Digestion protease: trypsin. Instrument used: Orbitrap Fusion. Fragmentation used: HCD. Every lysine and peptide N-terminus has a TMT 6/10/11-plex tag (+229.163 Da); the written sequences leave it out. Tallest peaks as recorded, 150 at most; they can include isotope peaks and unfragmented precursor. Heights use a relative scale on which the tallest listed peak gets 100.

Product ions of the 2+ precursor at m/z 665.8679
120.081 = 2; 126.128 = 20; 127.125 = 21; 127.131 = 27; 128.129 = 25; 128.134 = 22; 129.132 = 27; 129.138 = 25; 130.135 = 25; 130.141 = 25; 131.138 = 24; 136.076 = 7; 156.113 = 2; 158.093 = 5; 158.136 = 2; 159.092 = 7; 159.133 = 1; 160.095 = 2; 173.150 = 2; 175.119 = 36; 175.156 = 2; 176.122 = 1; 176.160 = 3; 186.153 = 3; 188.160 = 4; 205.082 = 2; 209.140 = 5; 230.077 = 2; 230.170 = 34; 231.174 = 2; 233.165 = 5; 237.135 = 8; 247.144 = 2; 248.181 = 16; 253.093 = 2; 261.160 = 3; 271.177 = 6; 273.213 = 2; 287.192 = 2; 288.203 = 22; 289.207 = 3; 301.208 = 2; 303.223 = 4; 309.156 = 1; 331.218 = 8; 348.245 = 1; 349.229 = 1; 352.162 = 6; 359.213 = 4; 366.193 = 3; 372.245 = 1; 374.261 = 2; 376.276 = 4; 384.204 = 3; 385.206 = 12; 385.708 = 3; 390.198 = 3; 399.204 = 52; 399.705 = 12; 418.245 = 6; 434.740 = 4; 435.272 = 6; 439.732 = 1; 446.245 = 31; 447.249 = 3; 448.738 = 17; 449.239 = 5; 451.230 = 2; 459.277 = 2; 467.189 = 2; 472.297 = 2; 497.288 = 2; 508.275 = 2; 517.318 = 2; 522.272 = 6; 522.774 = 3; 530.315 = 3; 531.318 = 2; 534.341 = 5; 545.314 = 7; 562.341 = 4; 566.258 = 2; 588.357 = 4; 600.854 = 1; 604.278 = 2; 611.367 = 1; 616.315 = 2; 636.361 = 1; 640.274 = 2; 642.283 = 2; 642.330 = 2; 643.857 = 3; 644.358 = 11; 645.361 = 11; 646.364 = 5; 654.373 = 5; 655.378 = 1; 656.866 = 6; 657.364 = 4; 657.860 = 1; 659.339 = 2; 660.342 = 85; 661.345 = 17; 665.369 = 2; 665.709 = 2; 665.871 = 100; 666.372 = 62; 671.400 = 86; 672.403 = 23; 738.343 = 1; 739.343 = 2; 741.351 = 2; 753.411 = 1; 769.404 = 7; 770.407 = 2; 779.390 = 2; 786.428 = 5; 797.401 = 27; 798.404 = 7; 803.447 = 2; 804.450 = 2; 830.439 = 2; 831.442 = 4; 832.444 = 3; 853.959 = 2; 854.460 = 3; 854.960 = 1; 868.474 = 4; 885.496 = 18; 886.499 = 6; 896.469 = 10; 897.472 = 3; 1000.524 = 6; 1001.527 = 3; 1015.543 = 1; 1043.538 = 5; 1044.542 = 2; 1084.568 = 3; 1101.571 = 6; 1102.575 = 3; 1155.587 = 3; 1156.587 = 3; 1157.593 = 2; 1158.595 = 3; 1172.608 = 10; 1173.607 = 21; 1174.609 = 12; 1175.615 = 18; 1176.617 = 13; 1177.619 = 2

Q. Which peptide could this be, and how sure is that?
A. TDVDHVFLR (prob. 99%)

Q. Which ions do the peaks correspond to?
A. [(175.119, "y1"), (288.203, "y2"), (435.272, "y3"), (534.341, "y4"), (671.400, "y5"), (786.428, "y6"), (885.496, "y7"), (1000.524, "y8"), (331.218, "b1"), (446.245, "b2"), (545.314, "b3"), (660.342, "b4"), (797.401, "b5"), (399.204, "b5++"), (896.469, "b6"), (448.738, "b6++"), (1043.538, "b7"), (522.272, "b7++"), (158.093, "y1-NH3"), (271.177, "y2-NH3"), (654.373, "y5-NH3"), (769.404, "y6-NH3"), (385.206, "y6-NH3++"), (868.474, "y7-NH3"), (434.740, "y7-NH3++"), (642.330, "b4-H2O"), (779.390, "b5-H2O"), (390.198, "b5-H2O++"), (439.732, "b6-H2O++"), (303.223, "a1"), (517.318, "a3"), (1015.543, "a7"), (656.866, "prec-H2O++"), (665.871, "prec++"), (209.140, "int HV-CO"), (233.165, "int FL-CO"), (237.135, "int HV"), (247.144, "int VF"), (253.093, "int DH"), (261.160, "int FL"), (352.162, "int VDH"), (384.204, "int HVF"), (451.230, "int VDHV"), (467.189, "int DVDH"), (497.288, "int HVFL"), (120.081, "F immonium"), (230.170, "tag ion"), (126.128, "reporter"), (127.125, "reporter"), (127.131, "reporter"), (128.129, "reporter"), (128.134, "reporter"), (129.132, "reporter"), (129.138, "reporter"), (130.135, "reporter"), (130.141, "reporter"), (131.138, "reporter"), (176.122, "y1 M+1"), (231.174, "tag ion M+1"), (289.207, "y2 M+1"), (385.708, "y6-NH3++ M+1"), (399.705, "b5++ M+1"), (447.249, "b2 M+1"), (449.239, "b6++ M+1"), (522.774, "b7++ M+1"), (655.378, "y5-NH3 M+1"), (657.364, "prec-H2O++ M+1"), (657.860, "prec-H2O++ M+2"), (661.345, "b4 M+1"), (666.372, "prec++ M+1"), (672.403, "y5 M+1"), (770.407, "y6-NH3 M+1"), (798.404, "b5 M+1"), (886.499, "y7 M+1"), (897.472, "b6 M+1"), (1001.527, "y8 M+1"), (1044.542, "b7 M+1")]